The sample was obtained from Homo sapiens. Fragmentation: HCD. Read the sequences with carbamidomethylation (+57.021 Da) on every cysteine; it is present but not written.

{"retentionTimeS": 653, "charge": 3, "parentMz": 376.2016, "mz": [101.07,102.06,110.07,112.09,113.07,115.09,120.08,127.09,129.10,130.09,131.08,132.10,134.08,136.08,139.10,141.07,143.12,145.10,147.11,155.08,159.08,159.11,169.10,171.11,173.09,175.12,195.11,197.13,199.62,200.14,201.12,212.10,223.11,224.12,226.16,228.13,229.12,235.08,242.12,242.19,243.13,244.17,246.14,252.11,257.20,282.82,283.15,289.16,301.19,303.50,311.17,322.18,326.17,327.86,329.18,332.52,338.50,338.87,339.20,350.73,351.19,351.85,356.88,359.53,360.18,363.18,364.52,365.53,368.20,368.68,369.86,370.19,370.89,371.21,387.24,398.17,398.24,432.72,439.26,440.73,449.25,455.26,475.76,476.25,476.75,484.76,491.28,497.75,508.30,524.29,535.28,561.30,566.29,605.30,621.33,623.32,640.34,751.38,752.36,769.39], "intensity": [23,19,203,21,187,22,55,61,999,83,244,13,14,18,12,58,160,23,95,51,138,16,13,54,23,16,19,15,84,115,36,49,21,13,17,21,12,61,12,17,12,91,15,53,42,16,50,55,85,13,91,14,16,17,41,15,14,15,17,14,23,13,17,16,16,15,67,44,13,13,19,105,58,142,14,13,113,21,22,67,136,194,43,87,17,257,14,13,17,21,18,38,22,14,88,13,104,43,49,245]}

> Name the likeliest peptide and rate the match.
GTAKEGQGPGPK
Probability correct: 0.99

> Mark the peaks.
ion	m/z
y1	147.11
y2	244.17
y3	301.19
y4	398.24
y4 2+	199.62
y5	455.26
y5 2+	228.13
y7	640.34
y8	769.39
y9 2+	449.25
y10 2+	484.76
y11 2+	535.28
b2	159.08
y1-H2O	129.10
y1-NH3	130.09
y2-H2O	226.16
y6-NH3	566.29
y7-NH3	623.32
y8-H2O	751.38
y8-NH3	752.36
y9-NH3 2+	440.73
y10-H2O 2+	475.76
y10-NH3 2+	476.25
b2-H2O	141.07
b3-H2O	212.10
a2	131.08
p-H2O 3+	370.19
int GP-CO	127.09
int TA-CO	145.10
int GP	155.08
int TA	173.09
int AK	200.14
int AKE-H2O	311.17
int AKE	329.18
imm(Q)	101.07
imm(E)	102.06

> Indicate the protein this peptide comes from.
Procollagen C-endopeptidase enhancer 1 (PCOLCE, Q15113), residues 276 to 287.

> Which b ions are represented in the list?
b2.